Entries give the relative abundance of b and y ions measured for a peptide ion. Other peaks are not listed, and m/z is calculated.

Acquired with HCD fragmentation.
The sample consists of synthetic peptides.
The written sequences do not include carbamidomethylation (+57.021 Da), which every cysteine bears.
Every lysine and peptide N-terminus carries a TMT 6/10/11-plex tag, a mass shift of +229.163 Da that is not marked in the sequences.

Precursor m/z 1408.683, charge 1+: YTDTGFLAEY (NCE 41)
182.081,3 (y1+);
393.234,51 (b1+);
494.281,16 (b2+);
609.308,100 (b3+);
710.356,24 (b4+);
767.377,42 (b5+);
914.446,12 (b6+);
1027.530,2 (b7+)

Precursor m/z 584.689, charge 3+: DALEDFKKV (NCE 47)
345.197,100 (b1+);
416.234,60 (b2+);
416.805,3 (y3++);
475.344,27 (y2+);
490.339,23 (y4++);
529.318,28 (b3+);
547.852,3 (y5++);
612.374,2 (y6++);
639.361,3 (b7++);
658.361,18 (b4+);
668.916,2 (y7++);
704.434,5 (y8++);
773.388,50 (b5+);
832.602,2 (y3+);
920.456,8 (b6+);
979.670,1 (y4+);
1223.740,1 (y6+)

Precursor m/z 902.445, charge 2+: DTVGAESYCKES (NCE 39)
345.197,100 (b1+);
446.245,68 (b2+);
545.313,25 (b3+);
592.350,14 (y3+);
602.335,27 (b4+);
673.372,19 (b5+);
752.381,16 (y4+);
785.403,5 (b10++);
802.414,21 (b6+);
849.924,5 (b11++);
889.446,13 (b7+);
915.444,9 (y5+);
1002.476,11 (y6+);
1052.510,5 (b8+);
1131.519,6 (y7+);
1202.556,3 (y8+);
1212.540,4 (b9+);
1259.578,12 (y9+);
1358.646,3 (y10+);
1459.694,4 (y11+)

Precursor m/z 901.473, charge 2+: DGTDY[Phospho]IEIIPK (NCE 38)
345.197,20 (b1+);
376.276,24 (y1+);
402.219,6 (b2+);
473.328,100 (y2+);
503.266,5 (b3+);
586.413,11 (y3+);
618.293,21 (b4+);
699.497,3 (y4+);
828.539,3 (y5+);
861.323,5 (b5+);
974.407,5 (b6+);
1103.450,18 (b7+);
1216.534,12 (b8+);
1329.618,7 (b9+)

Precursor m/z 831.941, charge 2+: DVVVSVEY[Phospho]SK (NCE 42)
345.197,100 (b1+);
376.276,34 (y1+);
444.266,79 (b2+);
463.308,20 (y2+);
543.334,69 (b3+);
642.402,33 (b4+);
706.337,12 (y3+);
729.434,19 (b5+);
828.503,5 (b6+);
835.380,6 (y4+);
934.448,4 (y5+);
957.545,8 (b7+);
1021.480,13 (y6+);
1120.549,6 (y7+);
1200.575,1 (b8+);
1219.617,3 (y8+);
1318.686,2 (y9+)

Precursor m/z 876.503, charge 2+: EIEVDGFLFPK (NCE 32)
359.213,22 (b1+);
376.276,9 (y1+);
472.297,14 (b2+);
473.328,100 (y2+);
601.339,27 (b3+);
620.397,25 (y3+);
700.408,14 (b4+);
733.481,10 (y4+);
815.435,44 (b5+);
872.456,12 (b6+);
880.549,3 (y5+);
937.571,30 (y6+);
1019.525,26 (b7+);
1052.598,11 (y7+);
1132.609,31 (b8+);
1151.666,7 (y8+);
1279.677,30 (b9+);
1280.709,17 (y9+);
1393.793,5 (y10+)

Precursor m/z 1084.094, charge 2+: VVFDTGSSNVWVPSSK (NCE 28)
329.239,10 (b1+);
376.276,5 (y1+);
428.307,10 (b2+);
463.308,5 (y2+);
575.375,5 (b3+);
647.393,100 (y4+);
690.402,19 (b4+);
746.461,14 (y5+);
932.540,14 (y6+);
1136.578,5 (b9+);
1235.647,14 (b10+);
1421.726,14 (b11+);
1477.785,10 (y12+);
1520.795,33 (b12+)

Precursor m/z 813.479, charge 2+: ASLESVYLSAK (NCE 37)
301.207,66 (b1+);
376.276,85 (y1+);
388.239,72 (b2+);
447.313,51 (y2+);
501.323,47 (b3+);
534.345,96 (y3+);
630.366,88 (b4+);
647.429,52 (y4+);
717.398,100 (b5+);
810.492,71 (y5+);
816.466,78 (b6+);
909.561,17 (y6+);
979.530,67 (b7+);
996.593,34 (y7+);
1092.614,30 (b8+);
1125.635,17 (y8+);
1179.646,16 (b9+);
1238.719,7 (y9+);
1250.683,4 (b10+);
1325.751,14 (y10+)